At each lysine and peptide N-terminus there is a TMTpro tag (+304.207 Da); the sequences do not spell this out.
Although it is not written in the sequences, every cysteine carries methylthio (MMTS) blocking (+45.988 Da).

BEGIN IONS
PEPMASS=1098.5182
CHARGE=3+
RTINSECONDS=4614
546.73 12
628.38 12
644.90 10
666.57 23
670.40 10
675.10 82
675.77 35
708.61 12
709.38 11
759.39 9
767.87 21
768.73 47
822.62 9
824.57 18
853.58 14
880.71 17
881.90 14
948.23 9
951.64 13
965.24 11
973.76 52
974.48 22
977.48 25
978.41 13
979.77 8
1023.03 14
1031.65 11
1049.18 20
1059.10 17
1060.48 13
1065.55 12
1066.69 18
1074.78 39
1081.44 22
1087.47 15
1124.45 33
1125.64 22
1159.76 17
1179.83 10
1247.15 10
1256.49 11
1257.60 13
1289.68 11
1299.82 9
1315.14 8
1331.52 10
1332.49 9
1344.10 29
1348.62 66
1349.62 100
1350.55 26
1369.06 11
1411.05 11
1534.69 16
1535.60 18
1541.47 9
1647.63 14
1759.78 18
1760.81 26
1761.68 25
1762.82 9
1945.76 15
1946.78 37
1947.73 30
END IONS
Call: NSQEDVFYEDDIWPGENENGAEK
P(correct): 90%
Runners-up: nothing close
Elemental formula: C131[13C]14H211N31[15N]4O52
Calculated mass: 3292.5293 Da
Precursor error: +1.0 ppm
Intensity explained: 37%
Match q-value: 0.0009
From protein: 5'-3' exoribonuclease 1 (XRN1, Q8IZH2)
Position in protein: 1004-1026
Species: Homo sapiens
Order not shown by the fragments: N1-V6, Y8-D11, P14-E16, N19-K23
Assigned peaks: 675.10 -> y10++, 767.87 -> y11++, 822.62 -> y5, 824.57 -> y12++, 880.71 -> b12++, 951.64 -> y6, 973.76 -> b13++, 977.48 -> b6, 978.41 -> b6 13C, 1065.55 -> y7, 1124.45 -> b7, 1125.64 -> b7 13C, 1331.52 -> y10-NH3, 1332.49 -> y10-NH3 13C, 1348.62 -> y10, 1534.69 -> y11, 1535.60 -> y11 13C, 1647.63 -> y12, 1759.78 -> b12, 1945.76 -> b13

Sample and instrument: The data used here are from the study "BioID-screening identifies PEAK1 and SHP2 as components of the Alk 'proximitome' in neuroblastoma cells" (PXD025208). Sample source (organism): Homo sapiens. Sample conditions: strain: neuroblastoma cell line expressing inducible ALK-BirA*; material: cells; extract: streptavidin pull-down of biotinylated proteins. The proteins were cleaved with trypsin. Spectra from Orbitrap Fusion Lumos, fragmentation method CID. Expect fragment mass errors of up to 0.5 m/z.